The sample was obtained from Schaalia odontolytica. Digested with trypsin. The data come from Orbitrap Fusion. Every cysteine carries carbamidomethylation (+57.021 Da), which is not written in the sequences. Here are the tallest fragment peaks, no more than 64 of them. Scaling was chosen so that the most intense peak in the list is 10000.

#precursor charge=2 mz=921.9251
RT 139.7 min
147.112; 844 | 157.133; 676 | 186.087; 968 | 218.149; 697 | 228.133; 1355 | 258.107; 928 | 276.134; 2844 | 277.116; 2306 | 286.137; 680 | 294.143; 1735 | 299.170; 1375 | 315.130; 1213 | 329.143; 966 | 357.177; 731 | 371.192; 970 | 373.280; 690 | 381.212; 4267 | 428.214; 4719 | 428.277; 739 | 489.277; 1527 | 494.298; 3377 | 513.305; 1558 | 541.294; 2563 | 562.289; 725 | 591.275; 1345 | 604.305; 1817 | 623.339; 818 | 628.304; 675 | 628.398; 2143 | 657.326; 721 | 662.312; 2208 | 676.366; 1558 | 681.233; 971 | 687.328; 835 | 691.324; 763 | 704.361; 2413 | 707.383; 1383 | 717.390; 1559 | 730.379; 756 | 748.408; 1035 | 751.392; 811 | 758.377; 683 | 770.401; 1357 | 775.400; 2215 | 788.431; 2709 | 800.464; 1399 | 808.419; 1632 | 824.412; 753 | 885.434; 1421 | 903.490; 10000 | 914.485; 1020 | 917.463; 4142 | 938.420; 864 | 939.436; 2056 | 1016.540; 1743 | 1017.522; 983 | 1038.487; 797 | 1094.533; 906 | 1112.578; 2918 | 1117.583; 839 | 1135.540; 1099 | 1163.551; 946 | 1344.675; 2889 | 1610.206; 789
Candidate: TALQDAGIDYDSAEVQF (85%)
Chemical formula: C80H119N19O31; Precursor error: +2.0 ppm; Cleavages seen: 4 of 16; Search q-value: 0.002; Measured neutral mass: 1841.836 Da; Cleavage: one end was not made by the enzyme; Stretches of unproven order: T1-G7, Y10-V15, Q16-F17
Explained peaks: 294.143 [y2], 657.326 [b7], 770.401 [b8], 885.434 [b9], 276.134 [y2-H2O], 277.116 [y2-NH3], 662.312 [y6-H2O]